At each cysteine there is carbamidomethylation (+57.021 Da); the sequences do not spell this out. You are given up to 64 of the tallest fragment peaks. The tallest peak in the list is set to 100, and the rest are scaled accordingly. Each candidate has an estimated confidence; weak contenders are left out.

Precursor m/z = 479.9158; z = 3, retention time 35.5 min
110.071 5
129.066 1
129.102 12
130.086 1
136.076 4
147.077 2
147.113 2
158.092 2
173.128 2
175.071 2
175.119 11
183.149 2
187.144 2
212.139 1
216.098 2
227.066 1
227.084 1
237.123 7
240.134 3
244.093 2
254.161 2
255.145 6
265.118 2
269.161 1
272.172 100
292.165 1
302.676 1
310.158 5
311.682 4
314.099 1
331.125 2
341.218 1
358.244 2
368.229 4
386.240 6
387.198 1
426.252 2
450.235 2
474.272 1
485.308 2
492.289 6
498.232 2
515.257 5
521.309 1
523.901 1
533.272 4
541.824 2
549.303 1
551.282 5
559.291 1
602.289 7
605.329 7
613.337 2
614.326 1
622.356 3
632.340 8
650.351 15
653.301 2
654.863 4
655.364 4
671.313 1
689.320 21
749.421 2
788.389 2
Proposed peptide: TYKGTVVSSQDPR
Match confidence: 0.99
Alternatives: none
Formula: C61H100N18O22
Calculated mass: 1436.7260 Da
Precursor mass error: -0.3 ppm
Bond coverage: 10 of 12
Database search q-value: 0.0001
Protein's organism: Mus musculus
Neutral mass: 1436.726 Da
Order taken from the database: T1-Y2, K3-G4
Peak assignments: 136.076 is immonium Y, 147.077 is int. SS-CO, 158.092 is y1-NH3, 175.071 is int. SS, 175.119 is y1, 216.098 is int. SQ, 237.123 is a2, 244.093 is int. QD, 254.161 is y2-H2O, 255.145 is y2-NH3, 265.118 is b2, 272.172 is y2, 292.165 is int. YK, 331.125 is int. SQD, 386.240 is int. KGTV, 387.198 is y3, 450.235 is b4, 498.232 is y4-NH3, 515.257 is y4, 533.272 is b5-H2O, 551.282 is b5, 602.289 is y5, 622.356 is a6, 632.340 is b6-H2O, 650.351 is b6, 671.313 is y6-H2O, 689.320 is y6, 749.421 is b7, 788.389 is y7

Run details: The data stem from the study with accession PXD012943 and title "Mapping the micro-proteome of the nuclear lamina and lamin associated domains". Taxonomy: Mus musculus. Proximity labelling (BioID with BioSITe peptide enrichment) in mouse fibroblasts maps proteins at the nuclear lamina and lamin-associated domains (LADs). Cells expressing BirA-m6A-tracer with DD-Dam-LMNB1 were grown with or without shield-1 ligand, and compared with LAP2β-BioID and BirA-m6A-tracer-only controls. The peptides come from proteins digested with trypsin. Data were collected with HCD fragmentation on LTQ Orbitrap.